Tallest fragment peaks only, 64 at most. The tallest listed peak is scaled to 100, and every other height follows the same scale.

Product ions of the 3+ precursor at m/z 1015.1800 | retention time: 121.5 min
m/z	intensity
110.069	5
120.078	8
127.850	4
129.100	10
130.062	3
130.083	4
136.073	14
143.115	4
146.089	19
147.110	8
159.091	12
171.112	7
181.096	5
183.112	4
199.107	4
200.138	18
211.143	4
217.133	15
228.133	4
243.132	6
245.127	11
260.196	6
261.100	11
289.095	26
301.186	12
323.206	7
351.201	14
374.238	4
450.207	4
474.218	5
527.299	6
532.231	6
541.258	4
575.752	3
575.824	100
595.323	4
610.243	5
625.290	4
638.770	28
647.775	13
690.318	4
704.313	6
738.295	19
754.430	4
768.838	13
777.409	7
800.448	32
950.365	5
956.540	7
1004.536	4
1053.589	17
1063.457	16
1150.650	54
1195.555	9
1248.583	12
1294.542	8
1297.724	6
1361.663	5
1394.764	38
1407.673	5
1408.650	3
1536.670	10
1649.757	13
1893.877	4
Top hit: [Carbamidomethyl]-AC[Carbamidomethyl]PSHQPDISSGLELPFPPGVPTLDNIK [80%]
Neutral mass: 3042.518 Da
Annotation:
| m/z | ion |
|---|---|
| 110.069 | imm. H |
| 120.078 | imm. F |
| 171.112 | internal GL |
| 181.096 | internal PT-H2O |
| 199.107 | internal PT |
| 200.138 | internal NI-CO |
| 211.143 | internal LP |
| 217.133 | internal PF-CO |
| 228.133 | internal NI |
| 243.132 | internal LE |
| 245.127 | internal PF |
| 260.196 | y2 |
| 261.100 | a2 |
| 289.095 | b2 |
| 351.201 | internal PPGV |
| 374.238 | y3 |
| 450.207 | internal PSHQ |
| 527.299 | y10^2 |
| 532.231 | b9^2 |
| 541.258 | internal PTLDN |
| 575.752 | b10^2 |
| 575.824 | y11^2 |
| 595.323 | internal PFPPGV |
| 610.243 | b5 |
| 638.770 | b12-H2O^2 |
| 647.775 | b12^2 |
| 704.313 | b13^2 |
| 738.295 | b6 |
| 754.430 | y14^2 |
| 768.838 | b14^2 |
| 800.448 | y7 |
| 950.365 | b8 |
| 956.540 | y9 |
| 1053.589 | y10 |
| 1063.457 | b9 |
| 1150.650 | y11 |
| 1294.542 | b12 |
| 1297.724 | y12 |
| 1394.764 | y13 |
| 1536.670 | b14 |
| 1649.757 | b15 |
| 1893.877 | b17 |

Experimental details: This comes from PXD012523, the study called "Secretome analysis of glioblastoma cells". Sample origin: Homo sapiens. The study asks which proteins glioblastoma cells secrete under hypoxia in a PERK-dependent way. Conditioned serum-free media from LN308 cells were collected after 72 h under hypoxia or normoxia, with or without the PERK inhibitor GSK2606414, and analysed by label-free shotgun proteomics. Recorded for this sample: strain: LN308 glioblastoma cell line; material: conditioned medium (secretome); medium: serum-free DMEM; extract: ethanol-precipitated proteins, tryptic digest. The digest was prepared with trypsin. Mass spectrometer: Q Exactive. Fragmentation method: HCD.